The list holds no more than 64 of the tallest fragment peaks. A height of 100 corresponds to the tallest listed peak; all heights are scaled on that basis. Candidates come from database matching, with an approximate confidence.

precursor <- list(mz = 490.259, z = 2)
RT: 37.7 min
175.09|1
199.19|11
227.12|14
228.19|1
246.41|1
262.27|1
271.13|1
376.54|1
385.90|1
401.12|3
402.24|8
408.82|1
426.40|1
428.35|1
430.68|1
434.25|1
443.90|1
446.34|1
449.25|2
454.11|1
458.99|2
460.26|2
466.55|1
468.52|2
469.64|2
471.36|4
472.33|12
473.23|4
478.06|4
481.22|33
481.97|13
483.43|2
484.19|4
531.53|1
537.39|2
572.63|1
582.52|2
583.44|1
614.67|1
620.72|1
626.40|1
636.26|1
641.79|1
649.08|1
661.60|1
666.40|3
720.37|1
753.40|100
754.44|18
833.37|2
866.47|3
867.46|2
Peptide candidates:
1. LISEQFDK (99%)
Elemental formula: C44H70N10O15 | Monoisotopic mass: 978.5022 Da | Share of listed intensity explained: 66% | Cleavages seen: 4 of 7 | Source protein: Chromosome partition protein Smc (smc, A0A1M5TAB2) | Precursor neutral mass: 978.503 Da | Order not fixed by the main ion series: E4-D7
Peak assignments: a2 at 199.19 | b2 at 227.12 | p-H2O++ at 481.22 | y5 at 666.40 | y6 at 753.40 | y6 iso1 at 754.44 | b7 at 833.37 | y7 at 866.47 | y7 iso1 at 867.46

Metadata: Enzyme used for proteolysis: trypsin. The peptide ions were fragmented by CID. Fragment masses are of low resolution, good to about 0.5 m/z.